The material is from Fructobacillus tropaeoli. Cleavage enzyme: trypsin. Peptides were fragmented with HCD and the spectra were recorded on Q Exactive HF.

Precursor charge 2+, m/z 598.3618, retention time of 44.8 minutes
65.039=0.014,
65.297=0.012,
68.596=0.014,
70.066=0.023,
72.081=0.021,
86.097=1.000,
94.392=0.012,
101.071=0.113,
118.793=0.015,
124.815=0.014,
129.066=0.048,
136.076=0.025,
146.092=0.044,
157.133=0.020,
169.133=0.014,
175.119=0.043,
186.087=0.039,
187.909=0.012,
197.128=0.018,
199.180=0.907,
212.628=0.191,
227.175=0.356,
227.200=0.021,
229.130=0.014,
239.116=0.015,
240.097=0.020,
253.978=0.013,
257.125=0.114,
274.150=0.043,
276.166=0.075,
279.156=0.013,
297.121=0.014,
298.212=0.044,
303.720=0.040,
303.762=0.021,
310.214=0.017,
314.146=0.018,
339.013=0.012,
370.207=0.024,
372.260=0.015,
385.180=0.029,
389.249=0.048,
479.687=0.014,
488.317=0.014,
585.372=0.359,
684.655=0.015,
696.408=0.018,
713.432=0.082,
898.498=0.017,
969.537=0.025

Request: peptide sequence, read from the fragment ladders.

Precursor neutral mass is 1194.709 Da (m/z 598.3618, charge state 2+).

Take water plus a proton (19.018) as the start and read the y series from the C-terminus:
y1 175.119: +156.101 = R
y2 276.166: +101.047 = T
y3 389.249: +113.083 = L/I
y4 488.317: +99.068 = V
y5 585.372: +97.055 = P
y6 713.432: +128.060 = Q
y8 898.498: +185.066 = possibly A + N, or G + Q (order not shown)
y9 969.537: +71.039 = A
Remainder from the last y ion to MH+: 226.18 = a gap consistent with L/I + L/I

Here is the b series, read from the N-terminus and starting from a proton (1.007):
b2 227.175: +226.168 = a gap consistent with L/I + L/I
b3 298.212: +71.037 = A

Reading, N- to C-terminus: [226.168 Da]A[185.066 Da]QPVLTR (unresolved stretches are given as masses). I and L are not distinguished.

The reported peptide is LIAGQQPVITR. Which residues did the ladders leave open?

LI accounts for the 226.168 gap (calc. 226.168).
GQ accounts for the 185.066 gap (calc. 185.080).
The peptide's calculated mass is 1194.708 Da.

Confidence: 99%
Interpreted peaks:
ion	m/z
immonium P	70.066
immonium V	72.081
immonium L/I	86.097
immonium Q	101.071
int AG	129.066
int PV-CO	169.133
y1	175.119
int GQ	186.087
int PV	197.128
a2	199.180
b2	227.175
int QQ-CO	229.130
int QQ	257.125
y2	276.166
b3	298.212
int PVI	310.214
int GQQ	314.146
int IAGQ	370.207
int AGQQ	385.180
y3	389.249
y4	488.317
y5	585.372
y6-NH3	696.408
y6	713.432
y8	898.498
y9	969.537